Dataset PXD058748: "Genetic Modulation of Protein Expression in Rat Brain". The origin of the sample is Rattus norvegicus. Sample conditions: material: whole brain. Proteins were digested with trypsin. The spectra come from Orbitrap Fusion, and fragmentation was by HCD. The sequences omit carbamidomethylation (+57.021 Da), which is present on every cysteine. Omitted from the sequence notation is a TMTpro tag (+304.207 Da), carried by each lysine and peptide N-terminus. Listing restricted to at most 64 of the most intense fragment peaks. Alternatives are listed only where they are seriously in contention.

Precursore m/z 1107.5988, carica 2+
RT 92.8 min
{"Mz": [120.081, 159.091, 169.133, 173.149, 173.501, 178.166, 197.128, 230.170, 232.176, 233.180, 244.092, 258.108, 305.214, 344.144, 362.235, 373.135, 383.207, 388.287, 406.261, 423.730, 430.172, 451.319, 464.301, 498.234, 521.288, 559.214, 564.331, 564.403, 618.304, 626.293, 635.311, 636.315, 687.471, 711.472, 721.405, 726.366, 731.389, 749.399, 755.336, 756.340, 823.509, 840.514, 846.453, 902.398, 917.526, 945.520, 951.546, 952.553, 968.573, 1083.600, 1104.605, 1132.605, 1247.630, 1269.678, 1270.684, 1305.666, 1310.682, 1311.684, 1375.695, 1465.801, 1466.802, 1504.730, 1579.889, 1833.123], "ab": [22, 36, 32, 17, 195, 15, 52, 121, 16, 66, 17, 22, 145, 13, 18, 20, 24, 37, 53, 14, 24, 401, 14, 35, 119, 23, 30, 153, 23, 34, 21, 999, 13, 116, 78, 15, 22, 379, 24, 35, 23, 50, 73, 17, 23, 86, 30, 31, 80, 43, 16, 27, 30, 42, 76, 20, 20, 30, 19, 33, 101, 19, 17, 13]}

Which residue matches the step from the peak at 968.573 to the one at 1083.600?
That is a gap of 115.027, so it matches aspartate (D) (residue mass 115.027).

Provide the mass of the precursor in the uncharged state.
2213.183 Da, which is the difference m/z − 1.00728 multiplied by 2.

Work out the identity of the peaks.
451.32: y1; 564.40: y2; 711.47: y3; 840.51: y4; 968.57: y5; 1083.60: y6; 1269.68: y7; 1465.80: y9; 406.26: b1; 521.29: b2; 636.32: b3; 749.40: b4; 846.45: b5; 945.52: b6; 951.55: y5-NH3; 618.30: b3-H2O; 731.39: b4-H2O; 721.41: a4; 917.53: a6; 169.13: PV-CO internal; 197.13: PV internal; 244.09: DQ internal; 258.11: QE internal; 344.14: DDI internal; 373.14: DQE internal; 383.21: PVW internal; 430.17: WDQ internal; 498.23: PVWD internal; 559.21: WDQE internal; 626.29: PVWDQ internal; 755.34: PVWDQE internal; 120.08: imm(F); 159.09: imm(W); 305.21: tag ion; 952.55: y5-NH3 isotope

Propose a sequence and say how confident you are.
* TDDIPVWDQEFLK [confident]